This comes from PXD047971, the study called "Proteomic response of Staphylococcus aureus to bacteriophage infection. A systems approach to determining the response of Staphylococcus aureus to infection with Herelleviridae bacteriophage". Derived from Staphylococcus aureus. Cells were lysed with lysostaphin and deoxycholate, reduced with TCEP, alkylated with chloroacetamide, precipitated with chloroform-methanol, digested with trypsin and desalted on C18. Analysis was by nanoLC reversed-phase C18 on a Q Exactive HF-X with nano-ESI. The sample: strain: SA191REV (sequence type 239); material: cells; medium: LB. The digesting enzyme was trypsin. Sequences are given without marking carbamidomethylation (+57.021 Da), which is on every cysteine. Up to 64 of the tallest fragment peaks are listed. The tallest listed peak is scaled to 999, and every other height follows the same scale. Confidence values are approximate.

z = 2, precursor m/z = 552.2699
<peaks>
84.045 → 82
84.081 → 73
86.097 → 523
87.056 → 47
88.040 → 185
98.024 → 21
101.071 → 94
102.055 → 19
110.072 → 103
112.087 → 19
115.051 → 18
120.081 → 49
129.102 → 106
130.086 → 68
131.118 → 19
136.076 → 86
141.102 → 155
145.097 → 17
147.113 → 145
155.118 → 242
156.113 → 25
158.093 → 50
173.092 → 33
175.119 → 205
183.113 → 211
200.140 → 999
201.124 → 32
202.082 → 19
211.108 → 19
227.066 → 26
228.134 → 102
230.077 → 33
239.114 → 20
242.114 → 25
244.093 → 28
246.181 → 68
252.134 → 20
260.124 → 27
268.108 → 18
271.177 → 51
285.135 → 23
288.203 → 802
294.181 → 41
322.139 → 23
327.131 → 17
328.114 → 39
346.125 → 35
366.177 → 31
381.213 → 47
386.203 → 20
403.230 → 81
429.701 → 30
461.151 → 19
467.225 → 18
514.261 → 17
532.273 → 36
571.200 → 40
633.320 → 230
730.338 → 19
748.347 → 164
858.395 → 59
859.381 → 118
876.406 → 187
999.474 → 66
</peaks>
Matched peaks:
y1 +R	175.119
y2 +L	288.203
y3 +D	403.230
y4 +E	532.273
y5 +T	633.320
y6 +D	748.347
y7 +Q	876.406
b2 +NI	228.134
y1-17	158.093
y2-17	271.177
y3-17	386.203
y4-18	514.261
y6-18	730.338
y7-18	858.395
y7-17	859.381
y7-18^2	429.701
b2-17	211.108
a1	87.056
a2	200.140
internal QD	244.093
internal DTE-18	328.114
internal DTE	346.125
internal DTED	461.151
imm. E-18	84.045
imm. L/I	86.097
imm. D	88.040
imm. Q	101.071
imm. E	102.055
imm. R-17	112.087
Sequence: NIQDTEDLR
Probability correct: 99%
Calculated mass: 1102.5255 Da
Precursor mass error: -0.2 ppm
Share of listed intensity explained: 69%
Order not fixed by the main ion series: N1-I2